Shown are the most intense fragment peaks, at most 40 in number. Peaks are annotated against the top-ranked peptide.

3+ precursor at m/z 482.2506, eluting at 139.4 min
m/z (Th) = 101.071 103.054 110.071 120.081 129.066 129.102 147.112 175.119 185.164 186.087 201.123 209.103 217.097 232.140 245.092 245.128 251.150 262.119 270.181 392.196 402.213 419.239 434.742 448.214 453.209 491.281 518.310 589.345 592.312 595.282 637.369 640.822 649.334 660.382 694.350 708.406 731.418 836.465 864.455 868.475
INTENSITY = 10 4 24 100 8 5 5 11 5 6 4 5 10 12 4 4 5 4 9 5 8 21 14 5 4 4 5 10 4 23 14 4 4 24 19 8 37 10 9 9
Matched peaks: 175.119: y1 | 419.239: y3 | 518.310: y4 | 589.345: y5 | 660.382: y6 | 731.418: y7 | 868.475: y8 | 434.742: y8 2+ | 491.281: y9 2+ | 592.312: y11 2+ | 649.334: y12 2+ | 262.119: b2 | 402.213: y3-NH3 | 640.822: y12-NH3 2+ | 245.092: b2-NH3 | 209.103: int HA | 245.128: int PF | 251.150: int LH | 453.209: int SDLH | 110.071: immonium H | 120.081: immonium F
Proposed sequence: FNSDLHAAAVPFR
Est. probability: 0.99
Formula: C66H97N19O18 | Calculated monoisotopic mass: 1443.7259 Da | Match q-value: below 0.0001 | Source protein: Apolipoprotein Bb, tandem duplicate 1 isoform X1 (apobb.1, A0A8M2B7H0) | Species: Danio rerio | Order taken from the database: S3-D4, P11-F12
Likely co-fragmented peptide: VGLVFTDGR, 2+, precursor 482.27. Ions: 232.140: y2 | 270.181: b3 | 448.214: y4 | 595.282: y5 | 694.350: y6 | 864.455: y8

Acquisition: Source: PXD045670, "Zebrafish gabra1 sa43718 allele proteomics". Sample from Danio rerio. The sample: material: whole brain homogenate. Proteolytic enzyme: trypsin. Mass spectrometer: Q Exactive.